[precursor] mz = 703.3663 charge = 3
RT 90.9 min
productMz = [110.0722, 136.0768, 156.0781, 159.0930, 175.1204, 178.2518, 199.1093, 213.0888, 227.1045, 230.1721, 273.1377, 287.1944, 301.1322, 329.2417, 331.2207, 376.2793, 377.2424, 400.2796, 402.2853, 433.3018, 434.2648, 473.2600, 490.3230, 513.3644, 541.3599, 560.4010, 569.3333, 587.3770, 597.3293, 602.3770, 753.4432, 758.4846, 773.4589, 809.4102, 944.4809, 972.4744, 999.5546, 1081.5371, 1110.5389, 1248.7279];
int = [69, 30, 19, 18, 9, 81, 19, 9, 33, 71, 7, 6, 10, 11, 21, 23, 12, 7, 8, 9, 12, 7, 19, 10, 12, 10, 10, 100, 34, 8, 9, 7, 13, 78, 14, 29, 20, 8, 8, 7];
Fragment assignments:
376.2793	y1 +K[TMT6plex]
433.3018	y2 +G
490.3230	y3 +G
587.3770	y4 +P
773.4589	y5 +W
999.5546	y7 +PE
377.2424	b1 +[TMT6plex]-F
434.2648	b2 +G
597.3293	b3 +Y
809.4102	b5 +PD
972.4744	b6 +Y
569.3333	a3
944.4809	a6
199.1093	internal PE-CO
213.0888	internal PD
227.1045	internal PE
273.1377	internal YH-CO
301.1322	internal YH
110.0722	immonium H
136.0768	immonium Y
159.0930	immonium W
230.1721	cleaved tag
Interpretation: [TMT6plex]-FGYPDYHPEWPGGK[TMT6plex] - 0.99
Mods: a TMT 6/10/11-plex tag on the N-terminus and a TMT 6/10/11-plex tag on K14
Chemical formula: C96[13C]8H140N20[15N]2O25
Theoretical neutral mass: 2107.0569 Da
Intensity explained: 72%
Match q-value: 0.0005
Neutral mass: 2107.077 Da
Order taken from the database: P4-D5, P8-E9

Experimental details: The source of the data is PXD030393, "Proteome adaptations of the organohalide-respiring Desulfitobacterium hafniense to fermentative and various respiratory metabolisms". Species: Desulfitobacterium hafniense DCB-2. The sample: strain: DCB-2; material: cells; extract: OFF-Gel peptide fraction; fraction: 05. The digesting enzyme was trypsin. The measurements used Orbitrap Fusion Lumos as the mass spectrometer and HCD for fragmentation.